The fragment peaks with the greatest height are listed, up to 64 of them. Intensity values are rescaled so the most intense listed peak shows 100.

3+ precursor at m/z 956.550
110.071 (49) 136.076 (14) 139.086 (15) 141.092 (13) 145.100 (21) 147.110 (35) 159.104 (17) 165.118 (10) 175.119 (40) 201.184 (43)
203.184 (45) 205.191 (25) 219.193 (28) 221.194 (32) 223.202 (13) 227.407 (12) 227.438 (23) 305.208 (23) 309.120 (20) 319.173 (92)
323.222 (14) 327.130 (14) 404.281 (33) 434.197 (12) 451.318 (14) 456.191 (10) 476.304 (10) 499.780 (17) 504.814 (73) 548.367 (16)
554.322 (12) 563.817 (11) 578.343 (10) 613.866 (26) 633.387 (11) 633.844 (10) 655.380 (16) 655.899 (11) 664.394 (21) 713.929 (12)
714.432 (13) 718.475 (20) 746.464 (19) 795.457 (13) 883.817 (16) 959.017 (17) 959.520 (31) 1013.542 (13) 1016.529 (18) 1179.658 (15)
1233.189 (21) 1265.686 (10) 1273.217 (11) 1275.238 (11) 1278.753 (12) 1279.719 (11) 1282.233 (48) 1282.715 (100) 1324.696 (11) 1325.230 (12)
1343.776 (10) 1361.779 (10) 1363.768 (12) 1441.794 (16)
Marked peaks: 175.119 y1 +R, 319.173 y3 +SG, 434.197 y4 +D, 1179.658 y8, 1441.794 y10 +YV, 1016.529 y15 2+, 404.281 b1 +(itraq8)-V, 504.814 b3 2+ +K(itraq8)D(cam), 578.343 b4 2+ +F, 613.866 b5 2+ +A, 664.394 b6 2+ +T, 713.929 b7 2+ +V, 795.457 b8 2+ +Y, 1275.238 b14 2+, 655.380 b6-H2O 2+, 136.076 imm Y, 714.432 b7 2+ isotope
Interpretation: (itraq8)-VK(itraq8)D(cam)FATVYVEAIK(itraq8)DSGR
Confidence: moderate, 70%
Neutral mass: 2866.628 Da

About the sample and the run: Derived from Capra hircus. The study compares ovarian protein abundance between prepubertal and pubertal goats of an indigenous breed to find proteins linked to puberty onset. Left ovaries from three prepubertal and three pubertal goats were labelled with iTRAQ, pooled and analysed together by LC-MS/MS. Proteolysis was carried out with trypsin. Which instrument? Q Exactive HF.